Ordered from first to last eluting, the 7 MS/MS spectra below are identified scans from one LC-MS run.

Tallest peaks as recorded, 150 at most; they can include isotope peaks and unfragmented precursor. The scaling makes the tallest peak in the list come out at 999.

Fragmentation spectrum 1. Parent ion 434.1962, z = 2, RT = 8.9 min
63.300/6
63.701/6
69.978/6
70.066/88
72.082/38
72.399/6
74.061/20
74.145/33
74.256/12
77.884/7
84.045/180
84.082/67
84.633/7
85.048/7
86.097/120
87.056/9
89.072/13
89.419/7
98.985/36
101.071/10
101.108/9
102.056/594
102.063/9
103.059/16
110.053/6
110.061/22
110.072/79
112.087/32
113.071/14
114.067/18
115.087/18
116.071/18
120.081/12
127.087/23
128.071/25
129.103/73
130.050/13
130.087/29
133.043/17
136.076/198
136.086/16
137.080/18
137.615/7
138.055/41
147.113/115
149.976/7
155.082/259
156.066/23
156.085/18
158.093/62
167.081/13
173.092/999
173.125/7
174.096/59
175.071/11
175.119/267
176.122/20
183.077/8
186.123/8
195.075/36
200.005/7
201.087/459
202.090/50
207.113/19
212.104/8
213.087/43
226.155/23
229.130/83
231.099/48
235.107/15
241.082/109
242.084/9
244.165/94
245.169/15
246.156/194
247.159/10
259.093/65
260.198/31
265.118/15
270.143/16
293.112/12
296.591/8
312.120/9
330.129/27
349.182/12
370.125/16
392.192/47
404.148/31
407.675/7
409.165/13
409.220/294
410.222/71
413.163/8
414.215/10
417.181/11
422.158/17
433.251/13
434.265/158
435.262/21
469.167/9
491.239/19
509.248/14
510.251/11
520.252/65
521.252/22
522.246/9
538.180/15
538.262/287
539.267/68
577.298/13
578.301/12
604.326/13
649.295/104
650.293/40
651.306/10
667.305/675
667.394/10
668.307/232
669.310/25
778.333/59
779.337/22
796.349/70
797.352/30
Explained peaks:
m/z 175.119: y1+
m/z 246.156: y2+
m/z 409.220: y3+
m/z 538.262: y4+
m/z 667.305: y5+
m/z 796.349: y6+
m/z 201.087: b2+
m/z 330.129: b3+
m/z 158.093: y1-NH3+
m/z 229.130: y2-NH3+
m/z 392.192: y3-NH3+
m/z 520.252: y4-H2O+
m/z 649.295: y5-H2O+
m/z 778.333: y6-H2O+
m/z 183.077: b2-H2O+
m/z 312.120: b3-H2O+
m/z 173.092: a2+
m/z 207.113: internal YA-CO
m/z 231.099: internal EE-CO
m/z 235.107: internal YA
m/z 241.082: internal EE-H2O
m/z 259.093: internal EE
m/z 265.118: internal EY-CO
m/z 293.112: internal EY
m/z 404.148: internal EEY-H2O
m/z 422.158: internal EEY
m/z 84.045: imm(E-H2O)
m/z 102.056: imm(E)
m/z 112.087: imm(R-NH3)
m/z 136.076: imm(Y)
m/z 85.048: imm(E-H2O) isotope
m/z 103.059: imm(E) isotope
m/z 137.080: imm(Y) isotope
m/z 174.096: a2+ isotope
m/z 176.122: y1+ isotope
m/z 202.090: b2+ isotope
m/z 242.084: internal EE-H2O isotope
m/z 247.159: y2+ isotope
m/z 410.222: y3+ isotope
m/z 521.252: y4-H2O+ isotope
m/z 539.267: y4+ isotope
m/z 650.293: y5-H2O+ isotope
m/z 668.307: y5+ isotope
m/z 669.310: y5+ 2nd isotope
m/z 779.337: y6-H2O+ isotope
m/z 797.352: y6+ isotope
Sequence: AEEEYAR
Reliability: very strong
Neutral mass: 866.378 Da

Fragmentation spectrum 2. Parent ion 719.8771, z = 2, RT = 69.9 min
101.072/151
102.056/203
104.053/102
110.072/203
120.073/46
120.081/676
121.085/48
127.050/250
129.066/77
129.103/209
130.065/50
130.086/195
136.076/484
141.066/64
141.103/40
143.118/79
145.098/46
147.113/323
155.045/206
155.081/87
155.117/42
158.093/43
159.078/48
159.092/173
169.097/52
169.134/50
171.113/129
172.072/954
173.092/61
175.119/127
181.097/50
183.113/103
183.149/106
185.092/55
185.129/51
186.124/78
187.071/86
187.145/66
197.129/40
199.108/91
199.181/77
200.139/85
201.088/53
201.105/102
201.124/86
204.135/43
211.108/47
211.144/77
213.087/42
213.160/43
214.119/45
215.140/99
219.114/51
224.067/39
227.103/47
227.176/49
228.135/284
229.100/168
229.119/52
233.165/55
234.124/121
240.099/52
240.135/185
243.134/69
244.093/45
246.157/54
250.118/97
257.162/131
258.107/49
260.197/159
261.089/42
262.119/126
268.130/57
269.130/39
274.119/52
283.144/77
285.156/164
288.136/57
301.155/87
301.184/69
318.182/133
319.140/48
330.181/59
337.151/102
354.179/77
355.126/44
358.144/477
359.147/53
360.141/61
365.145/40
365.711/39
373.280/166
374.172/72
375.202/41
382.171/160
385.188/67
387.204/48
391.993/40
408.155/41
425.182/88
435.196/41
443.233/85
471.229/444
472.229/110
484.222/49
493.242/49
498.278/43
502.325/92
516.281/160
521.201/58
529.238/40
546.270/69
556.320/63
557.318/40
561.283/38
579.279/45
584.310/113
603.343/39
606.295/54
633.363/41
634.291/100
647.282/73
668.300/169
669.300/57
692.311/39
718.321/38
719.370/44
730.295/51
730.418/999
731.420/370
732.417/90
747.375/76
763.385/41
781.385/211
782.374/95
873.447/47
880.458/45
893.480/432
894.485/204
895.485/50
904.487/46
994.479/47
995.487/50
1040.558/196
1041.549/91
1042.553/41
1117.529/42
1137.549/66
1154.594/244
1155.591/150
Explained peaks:
m/z 147.113: y1+
m/z 260.197: y2+
m/z 373.280: y3+
m/z 502.325: y4+
m/z 633.363: y5+
m/z 730.418: y6+
m/z 365.711: y6++
m/z 893.480: y7+
m/z 1040.558: y8+
m/z 1154.594: y9+
m/z 172.072: b2+
m/z 285.156: b3+
m/z 546.270: b5+
m/z 129.103: y1-H2O+
m/z 130.086: y1-NH3+
m/z 155.045: b2-NH3+
m/z 268.130: b3-NH3+
m/z 382.171: b4-NH3+
m/z 529.238: b5-NH3+
m/z 692.311: b6-NH3+
m/z 257.162: a3+
m/z 199.181: internal LL-CO
m/z 200.139: internal NI-CO
m/z 201.105: internal PM-CO
m/z 215.140: internal EL-CO
m/z 227.176: internal LL
m/z 228.135: internal NI
m/z 229.100: internal PM
m/z 234.124: internal NF-CO
m/z 243.134: internal EL
m/z 261.089: internal ME
m/z 262.119: internal NF
m/z 358.144: internal PME
m/z 375.202: internal INF
m/z 425.182: internal NFY
m/z 471.229: internal PMEL
m/z 584.310: internal PMELL
m/z 102.056: imm(E)
m/z 104.053: imm(M)
m/z 120.081: imm(F)
m/z 136.076: imm(Y)
m/z 121.085: imm(F) isotope
m/z 359.147: internal PME isotope
m/z 472.229: internal PMEL isotope
m/z 731.420: y6+ isotope
m/z 732.417: y6+ 2nd isotope
m/z 894.485: y7+ isotope
m/z 895.485: y7+ 2nd isotope
m/z 1155.591: y9+ isotope
Sequence: GNINFYPMELLK
Reliability: very strong
Neutral mass: 1437.740 Da

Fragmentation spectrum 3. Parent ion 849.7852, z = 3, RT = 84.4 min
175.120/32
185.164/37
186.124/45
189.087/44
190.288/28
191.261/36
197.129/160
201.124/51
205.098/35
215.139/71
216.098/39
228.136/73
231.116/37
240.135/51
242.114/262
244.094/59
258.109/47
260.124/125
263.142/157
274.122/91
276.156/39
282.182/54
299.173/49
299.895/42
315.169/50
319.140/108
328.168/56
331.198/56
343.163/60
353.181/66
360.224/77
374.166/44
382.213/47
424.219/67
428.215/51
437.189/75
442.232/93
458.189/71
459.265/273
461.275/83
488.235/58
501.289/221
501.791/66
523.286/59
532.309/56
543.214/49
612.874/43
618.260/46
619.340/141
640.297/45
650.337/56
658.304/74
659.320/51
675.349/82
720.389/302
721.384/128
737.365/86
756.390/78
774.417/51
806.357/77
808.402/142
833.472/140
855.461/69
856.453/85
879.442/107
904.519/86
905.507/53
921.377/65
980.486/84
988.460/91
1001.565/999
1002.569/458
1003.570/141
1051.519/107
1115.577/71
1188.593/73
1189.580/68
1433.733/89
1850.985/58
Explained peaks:
m/z 360.224: y3+
m/z 461.275: y4+
m/z 532.309: y5+
m/z 619.340: y6+
m/z 720.389: y7+
m/z 833.472: y8+
m/z 1001.565: y10+
m/z 501.289: y10++
m/z 189.087: b2+
m/z 260.124: b3+
m/z 242.114: b3-H2O+
m/z 428.215: b5-H2O+
m/z 282.182: internal LPA
m/z 319.140: internal FGN
m/z 343.163: internal NLD
m/z 374.166: internal SATN
m/z 458.189: internal NLDD
m/z 501.791: y10++ isotope
m/z 1002.569: y10+ isotope
m/z 1003.570: y10+ 2nd isotope
Sequence: STAVSINLDDVFGNLPALTSATNVK
Reliability: strong
Neutral mass: 2546.334 Da

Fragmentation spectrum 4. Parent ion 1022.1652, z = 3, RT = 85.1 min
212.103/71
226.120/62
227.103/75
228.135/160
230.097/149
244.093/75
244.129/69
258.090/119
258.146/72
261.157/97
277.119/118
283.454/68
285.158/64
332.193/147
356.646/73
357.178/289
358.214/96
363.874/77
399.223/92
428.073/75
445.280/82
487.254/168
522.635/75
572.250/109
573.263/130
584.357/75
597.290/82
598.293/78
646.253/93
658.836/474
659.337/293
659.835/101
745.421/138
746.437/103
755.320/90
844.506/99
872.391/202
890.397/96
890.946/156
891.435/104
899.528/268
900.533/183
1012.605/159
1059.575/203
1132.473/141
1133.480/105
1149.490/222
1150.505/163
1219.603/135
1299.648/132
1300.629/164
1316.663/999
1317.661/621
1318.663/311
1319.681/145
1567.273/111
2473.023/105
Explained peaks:
m/z 261.157: y2+
m/z 332.193: y3+
m/z 445.280: y4+
m/z 745.421: y7+
m/z 1059.575: y10+
m/z 1219.603: y11+
m/z 1316.663: y12+
m/z 658.836: y12++
m/z 228.135: b2+
m/z 357.178: b3+
m/z 1149.490: b9+
m/z 244.129: y2-NH3+
m/z 1299.648: y12-NH3+
m/z 573.263: b5-H2O+
m/z 1132.473: b9-NH3+
m/z 227.103: internal EP
m/z 230.097: internal PC(cam)-CO
m/z 244.093: internal EN
m/z 258.090: internal PC(cam)
m/z 277.119: internal EF
m/z 358.214: internal PIF
m/z 487.254: internal EPIF
m/z 572.250: internal PC(cam)TNV
m/z 659.337: y12++ isotope
m/z 659.835: y12++ 2nd isotope
m/z 1133.480: b9-NH3+ isotope
m/z 1317.661: y12+ isotope
m/z 1318.663: y12+ 2nd isotope
Sequence: NIEFSWENEPIFEIPC(cam)TNVSNVIANK
Reliability: strong
Neutral mass: 3063.474 Da

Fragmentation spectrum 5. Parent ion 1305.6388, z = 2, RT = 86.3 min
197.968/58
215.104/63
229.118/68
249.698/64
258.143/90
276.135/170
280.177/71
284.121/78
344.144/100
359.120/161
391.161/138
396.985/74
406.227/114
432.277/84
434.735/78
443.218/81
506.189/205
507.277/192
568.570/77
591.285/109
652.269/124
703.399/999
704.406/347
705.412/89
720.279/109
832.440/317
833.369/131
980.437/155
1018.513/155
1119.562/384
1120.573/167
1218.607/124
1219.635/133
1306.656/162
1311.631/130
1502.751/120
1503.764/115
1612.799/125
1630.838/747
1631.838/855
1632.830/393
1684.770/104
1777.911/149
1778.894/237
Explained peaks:
m/z 406.227: y4+
m/z 507.277: y5+
m/z 703.399: y7+
m/z 832.440: y8+
m/z 1018.513: y9+
m/z 1119.562: y10+
m/z 1630.838: y15+
m/z 1777.911: y16+
m/z 215.104: b2+
m/z 720.279: b6+
m/z 833.369: b7+
m/z 980.437: b8+
m/z 1612.799: y15-H2O+
m/z 229.118: internal DL
m/z 276.135: internal FQ
m/z 344.144: internal DDL
m/z 359.120: internal QDD
m/z 391.161: internal FQD
m/z 506.189: internal FQDD
m/z 704.406: y7+ isotope
m/z 705.412: y7+ 2nd isotope
m/z 1120.573: y10+ isotope
m/z 1631.838: y15+ isotope
m/z 1632.830: y15+ 2nd isotope
Sequence: DVFQDDLFPDSLVTWEPVTTGTK
Reliability: strong
Neutral mass: 2609.263 Da

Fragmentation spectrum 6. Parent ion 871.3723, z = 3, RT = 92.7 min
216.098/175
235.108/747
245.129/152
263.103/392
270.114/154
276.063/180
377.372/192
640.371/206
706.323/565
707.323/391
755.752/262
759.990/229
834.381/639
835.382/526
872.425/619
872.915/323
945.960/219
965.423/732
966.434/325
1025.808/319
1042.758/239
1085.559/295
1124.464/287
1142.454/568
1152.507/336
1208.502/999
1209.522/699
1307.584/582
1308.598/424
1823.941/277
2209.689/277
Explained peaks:
m/z 706.323: y5+
m/z 834.381: y6+
m/z 965.423: y7+
m/z 1307.584: y10+
m/z 263.103: b2+
m/z 1142.454: b9+
m/z 235.108: a2+
m/z 707.323: y5+ isotope
m/z 835.382: y6+ isotope
m/z 966.434: y7+ isotope
m/z 1308.598: y10+ isotope
Sequence: DFFDTEC(cam)NLYVGWMQC(cam)ELER
Reliability: strong
Neutral mass: 2611.095 Da

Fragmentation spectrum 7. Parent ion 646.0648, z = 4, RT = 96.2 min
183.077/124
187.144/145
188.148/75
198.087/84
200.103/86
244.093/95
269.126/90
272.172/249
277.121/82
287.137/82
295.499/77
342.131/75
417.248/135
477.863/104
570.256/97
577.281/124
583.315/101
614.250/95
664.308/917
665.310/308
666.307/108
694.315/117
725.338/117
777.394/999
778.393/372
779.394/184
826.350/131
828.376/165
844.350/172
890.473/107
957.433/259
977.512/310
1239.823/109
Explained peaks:
m/z 417.248: y3+
m/z 577.281: y4+
m/z 664.308: y5+
m/z 777.394: y6+
m/z 890.473: y7+
m/z 977.512: y8+
m/z 244.093: b2+
m/z 844.350: b7+
m/z 957.433: b8+
m/z 287.137: y2-NH3+
m/z 826.350: b7-H2O+
m/z 694.315: b12-H2O++
m/z 200.103: internal AQ
m/z 277.121: internal FE
m/z 342.131: internal PDE
m/z 665.310: y5+ isotope
m/z 778.393: y6+ isotope
m/z 779.394: y6+ 2nd isotope
Sequence: ENMKPDELFEATAQSILSC(cam)LER
Reliability: strong
Neutral mass: 2580.230 Da

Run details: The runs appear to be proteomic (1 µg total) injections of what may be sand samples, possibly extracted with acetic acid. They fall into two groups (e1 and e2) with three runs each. Cleavage enzyme: trypsin. Fragmentation method: HCD.